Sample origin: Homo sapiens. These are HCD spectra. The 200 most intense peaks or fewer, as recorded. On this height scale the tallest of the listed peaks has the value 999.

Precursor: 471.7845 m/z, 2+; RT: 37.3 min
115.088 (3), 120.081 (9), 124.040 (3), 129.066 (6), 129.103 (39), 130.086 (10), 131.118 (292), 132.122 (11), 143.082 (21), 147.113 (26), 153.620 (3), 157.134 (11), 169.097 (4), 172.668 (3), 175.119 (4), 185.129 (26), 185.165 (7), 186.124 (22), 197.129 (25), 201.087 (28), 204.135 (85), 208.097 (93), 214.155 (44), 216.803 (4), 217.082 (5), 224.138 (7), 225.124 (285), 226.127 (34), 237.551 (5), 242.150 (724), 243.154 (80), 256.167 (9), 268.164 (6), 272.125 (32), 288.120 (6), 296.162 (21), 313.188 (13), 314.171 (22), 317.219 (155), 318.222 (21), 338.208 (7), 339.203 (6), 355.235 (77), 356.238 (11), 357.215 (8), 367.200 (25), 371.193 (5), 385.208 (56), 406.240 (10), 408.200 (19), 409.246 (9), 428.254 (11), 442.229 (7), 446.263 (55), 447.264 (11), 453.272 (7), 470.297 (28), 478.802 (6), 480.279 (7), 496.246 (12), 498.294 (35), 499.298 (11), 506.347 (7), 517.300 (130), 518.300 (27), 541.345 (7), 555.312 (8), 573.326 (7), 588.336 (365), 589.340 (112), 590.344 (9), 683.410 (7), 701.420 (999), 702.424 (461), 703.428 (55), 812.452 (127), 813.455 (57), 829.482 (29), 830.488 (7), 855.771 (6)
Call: LQLAAELGK
Certainty: firm, 99%
PTMs: none; Elemental formula: C42H75N11O13; Calculated monoisotopic mass: 941.5546 Da; Precursor error: -0.1 ppm; Share of listed intensity explained: 86%; Cleavages seen: 8 of 8; Organism: Homo sapiens; Precursor neutral mass: 941.554 Da; Residues the ladder does not order: none
Fragment matches:
115.09 → internal-AA-CO
129.10 → y(1)-H2O
130.09 → y(1)-NH3
143.08 → internal-AA
147.11 → y(1)
157.13 → internal-LA-CO
185.13 → internal-LA
186.12 → y(2)-H2O
201.09 → internal-AE
204.14 → y(2)
214.16 → a(2)
224.14 → b(2)-H2O
225.12 → b(2)-NH3
226.13 → b(2)-NH3 iso1
242.15 → b(2)
243.15 → b(2) iso1
256.17 → internal-LAA
272.13 → internal-AAE
296.16 → internal-AEL-H2O
313.19 → internal-QLA
314.17 → internal-AEL
317.22 → y(3)
318.22 → y(3) iso1
338.21 → b(3)-NH3
355.24 → b(3)
356.24 → b(3) iso1
371.19 → internal-AELG
385.21 → internal-LAAE
406.24 → y(8)-H2O 2+
409.25 → b(4)-NH3
428.25 → y(4)-H2O
446.26 → y(4)
447.26 → y(4) iso1
480.28 → b(5)-NH3
517.30 → y(5)
518.30 → y(5) iso1
588.34 → y(6)
589.34 → y(6) iso1
590.34 → y(6) iso2
683.41 → y(7)-H2O
701.42 → y(7)
702.42 → y(7) iso1
703.43 → y(7) iso2
812.45 → y(8)-NH3
813.46 → y(8)-NH3 iso1
829.48 → y(8)
830.49 → y(8) iso1